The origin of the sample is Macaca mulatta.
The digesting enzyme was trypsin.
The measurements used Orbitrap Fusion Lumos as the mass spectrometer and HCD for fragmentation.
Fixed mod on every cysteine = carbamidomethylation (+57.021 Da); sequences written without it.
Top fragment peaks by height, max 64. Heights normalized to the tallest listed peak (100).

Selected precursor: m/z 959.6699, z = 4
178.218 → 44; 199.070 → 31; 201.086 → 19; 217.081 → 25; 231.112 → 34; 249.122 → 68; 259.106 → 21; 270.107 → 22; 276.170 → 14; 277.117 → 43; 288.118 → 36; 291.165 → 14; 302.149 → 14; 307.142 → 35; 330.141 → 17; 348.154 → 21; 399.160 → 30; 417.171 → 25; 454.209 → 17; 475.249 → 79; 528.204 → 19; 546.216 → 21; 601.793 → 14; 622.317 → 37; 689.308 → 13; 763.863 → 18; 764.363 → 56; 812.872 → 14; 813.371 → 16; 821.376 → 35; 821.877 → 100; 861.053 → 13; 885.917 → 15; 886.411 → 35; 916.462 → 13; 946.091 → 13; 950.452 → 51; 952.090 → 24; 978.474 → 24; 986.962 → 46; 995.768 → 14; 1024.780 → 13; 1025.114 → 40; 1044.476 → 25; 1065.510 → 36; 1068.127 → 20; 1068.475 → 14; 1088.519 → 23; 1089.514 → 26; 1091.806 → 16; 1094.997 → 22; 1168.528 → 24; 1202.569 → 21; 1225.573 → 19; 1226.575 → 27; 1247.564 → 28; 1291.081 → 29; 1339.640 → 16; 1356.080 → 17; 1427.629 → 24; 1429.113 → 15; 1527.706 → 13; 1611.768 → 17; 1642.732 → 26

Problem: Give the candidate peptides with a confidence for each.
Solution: EFASEAESMGSESGTFTN[+0.9840]TKETSSHHSGVAEFPSSGK [95%]

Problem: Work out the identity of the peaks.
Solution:
291.165 y3
475.249 y5
622.317 y6
978.474 y10
1065.510 y11
1202.569 y12
601.793 y12^2
1339.640 y13
986.962 y19^2
1044.476 y20^2
1094.997 y21^2
1168.528 y22^2
1247.564 y24^2
1291.081 y25^2
861.053 y25^3
1427.629 y28^2
952.090 y28^3
995.768 y29^3
1024.780 y30^3
277.117 b2
348.154 b3
259.106 b2-18
330.141 b3-18
417.171 b4-18
546.216 b5-18
249.122 a2
199.070 int. SE-18
201.086 int. EA
217.081 int. SE
270.107 int. ASE-18
288.118 int. ASE
1025.114 y30^3+i

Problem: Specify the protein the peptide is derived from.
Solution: Fibrinogen alpha chain (EGK_16176, G7MS63), residues 519 to 555; it is shared, with other genes numbering 2.